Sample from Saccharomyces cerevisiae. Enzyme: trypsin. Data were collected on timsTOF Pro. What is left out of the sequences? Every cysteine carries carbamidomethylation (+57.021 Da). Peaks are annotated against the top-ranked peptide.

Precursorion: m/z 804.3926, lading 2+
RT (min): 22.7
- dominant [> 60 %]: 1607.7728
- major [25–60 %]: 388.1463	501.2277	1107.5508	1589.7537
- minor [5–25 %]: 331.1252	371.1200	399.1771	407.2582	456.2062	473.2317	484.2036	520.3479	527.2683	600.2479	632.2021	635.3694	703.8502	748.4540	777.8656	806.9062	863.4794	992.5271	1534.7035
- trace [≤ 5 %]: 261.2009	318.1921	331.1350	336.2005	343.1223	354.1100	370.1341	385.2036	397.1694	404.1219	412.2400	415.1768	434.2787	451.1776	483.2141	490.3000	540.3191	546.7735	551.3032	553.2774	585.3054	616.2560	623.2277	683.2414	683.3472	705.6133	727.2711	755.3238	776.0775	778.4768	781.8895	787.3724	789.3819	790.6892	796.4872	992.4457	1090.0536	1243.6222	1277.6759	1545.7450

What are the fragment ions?
407.2582 -> y3 +FLK; 520.3479 -> y4 +L; 635.3694 -> y5 +D; 748.4540 -> y6 +I; 863.4794 -> y7 +D; 992.5271 -> y8 +E; 1107.5508 -> y9 +D; 1277.6759 -> y11 +GI; 703.8502 -> y12++ +E; 331.1252 -> b3 +SNE; 388.1463 -> b4 +G; 501.2277 -> b5 +I; 616.2560 -> b6 +D; 370.1341 -> b4-H2O; 371.1200 -> b4-NH3; 483.2141 -> b5-H2O; 484.2036 -> b5-NH3; 727.2711 -> b7-H2O; 473.2317 -> a5; 1607.7728 -> prec; 415.1768 -> internal EGID

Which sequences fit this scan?
1) SNEGIDEDIDLFLK | 99%

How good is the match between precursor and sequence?
Referenced to the computed m/z of 804.3936, the error is -1.2 ppm.

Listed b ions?
b3, b4, b5 and b6.

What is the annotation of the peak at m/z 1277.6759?
The signal at m/z 1277.6759 is annotated y11: the last 11 residues (GIDEDIDLFLK), charge 1+.